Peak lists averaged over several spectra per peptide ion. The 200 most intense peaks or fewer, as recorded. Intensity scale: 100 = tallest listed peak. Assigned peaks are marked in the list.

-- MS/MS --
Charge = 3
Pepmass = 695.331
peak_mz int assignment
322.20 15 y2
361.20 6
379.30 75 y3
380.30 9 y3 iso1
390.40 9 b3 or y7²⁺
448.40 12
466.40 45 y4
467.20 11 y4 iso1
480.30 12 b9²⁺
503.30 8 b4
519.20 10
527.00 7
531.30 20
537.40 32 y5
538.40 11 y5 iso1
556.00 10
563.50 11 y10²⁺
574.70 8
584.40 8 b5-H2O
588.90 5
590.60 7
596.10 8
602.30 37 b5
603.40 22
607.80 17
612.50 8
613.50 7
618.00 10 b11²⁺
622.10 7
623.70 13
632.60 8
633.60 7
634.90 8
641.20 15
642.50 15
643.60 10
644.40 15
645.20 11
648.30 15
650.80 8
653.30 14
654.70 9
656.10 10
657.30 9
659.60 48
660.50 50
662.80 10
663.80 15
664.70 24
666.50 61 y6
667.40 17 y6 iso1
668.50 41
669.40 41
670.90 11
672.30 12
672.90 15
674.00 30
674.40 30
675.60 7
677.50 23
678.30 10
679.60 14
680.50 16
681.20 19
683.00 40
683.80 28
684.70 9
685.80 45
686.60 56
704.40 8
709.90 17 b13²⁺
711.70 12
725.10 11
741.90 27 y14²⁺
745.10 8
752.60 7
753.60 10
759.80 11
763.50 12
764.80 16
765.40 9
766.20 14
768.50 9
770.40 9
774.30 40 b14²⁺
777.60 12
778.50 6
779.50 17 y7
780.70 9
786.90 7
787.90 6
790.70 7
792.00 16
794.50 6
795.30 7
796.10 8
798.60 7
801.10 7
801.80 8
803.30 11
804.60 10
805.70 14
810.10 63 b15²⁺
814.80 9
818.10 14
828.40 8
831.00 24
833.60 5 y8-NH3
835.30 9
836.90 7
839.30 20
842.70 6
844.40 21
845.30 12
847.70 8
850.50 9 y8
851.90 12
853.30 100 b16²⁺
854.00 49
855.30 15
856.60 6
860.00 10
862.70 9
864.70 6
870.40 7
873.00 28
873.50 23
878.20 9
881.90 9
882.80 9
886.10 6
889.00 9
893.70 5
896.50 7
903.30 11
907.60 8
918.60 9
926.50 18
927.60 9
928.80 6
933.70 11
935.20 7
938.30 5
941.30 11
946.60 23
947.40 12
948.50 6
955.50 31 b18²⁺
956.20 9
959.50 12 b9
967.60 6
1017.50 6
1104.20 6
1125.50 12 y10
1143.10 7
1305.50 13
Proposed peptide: IM[Oxidation]ELVSNGVDC[Carbamidomethyl]AIEASGFR - 99%
Chemical formula: C87H142N24O31S2
Monoisotopic mass: 2082.9714 Da
From protein: Zinc-type alcohol dehydrogenase-like protein C1198.01 (SPBC1198.01, Q9P6I8)
Protein positions: 283-301
Species: Schizosaccharomyces pombe

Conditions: The sample was taken from Schizosaccharomyces pombe. Ions fragmented via CID. The fragment scans are low resolution (about ±0.5 m/z).